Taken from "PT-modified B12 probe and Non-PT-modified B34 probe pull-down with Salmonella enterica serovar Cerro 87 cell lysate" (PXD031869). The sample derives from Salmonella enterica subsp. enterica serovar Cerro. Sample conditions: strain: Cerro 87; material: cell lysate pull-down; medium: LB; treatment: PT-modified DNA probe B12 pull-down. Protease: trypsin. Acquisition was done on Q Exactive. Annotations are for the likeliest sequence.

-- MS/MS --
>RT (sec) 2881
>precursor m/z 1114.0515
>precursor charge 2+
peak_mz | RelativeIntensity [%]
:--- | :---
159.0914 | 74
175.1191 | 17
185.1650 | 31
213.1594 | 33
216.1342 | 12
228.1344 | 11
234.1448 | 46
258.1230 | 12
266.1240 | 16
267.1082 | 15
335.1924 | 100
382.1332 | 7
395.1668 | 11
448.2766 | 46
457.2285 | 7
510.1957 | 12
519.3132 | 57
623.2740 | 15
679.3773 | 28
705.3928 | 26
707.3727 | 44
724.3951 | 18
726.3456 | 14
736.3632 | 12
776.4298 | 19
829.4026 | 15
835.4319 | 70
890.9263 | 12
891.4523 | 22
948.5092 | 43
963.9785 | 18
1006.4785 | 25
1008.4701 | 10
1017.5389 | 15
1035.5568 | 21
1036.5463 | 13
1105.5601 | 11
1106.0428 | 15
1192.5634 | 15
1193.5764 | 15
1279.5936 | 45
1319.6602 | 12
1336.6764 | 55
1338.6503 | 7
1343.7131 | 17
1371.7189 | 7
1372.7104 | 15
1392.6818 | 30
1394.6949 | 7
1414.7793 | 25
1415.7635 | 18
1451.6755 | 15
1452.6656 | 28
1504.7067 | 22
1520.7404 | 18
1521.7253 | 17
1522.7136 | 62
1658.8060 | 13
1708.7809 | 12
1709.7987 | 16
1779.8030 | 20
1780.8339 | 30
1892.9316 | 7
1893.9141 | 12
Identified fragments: 159.0914 immonium W, 185.1650 a2, 213.1594 b2, 216.1342 y2-H2O, 234.1448 y2, 258.1230 int. AW, 266.1240 int. HQ, 267.1082 int. EH, 335.1924 y3, 382.1332 int. DEH, 395.1668 int. EHQ, 448.2766 y4, 510.1957 int. DEHQ, 519.3132 y5, 679.3773 a6, 705.3928 y6, 707.3727 b6, 726.3456 b12++, 776.4298 y7, 829.4026 y14++, 835.4319 b7, 891.4523 y8, 948.5092 b8, 1006.4785 y9, 1017.5389 b9-H2O, 1035.5568 b9, 1192.5634 y10, 1193.5764 y10 iso1, 1279.5936 y11, 1392.6818 y12, 1451.6755 b12, 1504.7067 b13-H2O, 1520.7404 y13, 1522.7136 b13, 1708.7809 b14, 1709.7987 b14 iso1, 1892.9316 b16
Match: VLIDEHQLSWDDAWAITSK
Assignment confidence: firm
Elemental formula: C101H151N25O32
Explained intensity: 71%
Backbone bonds with an ion: 14 of 18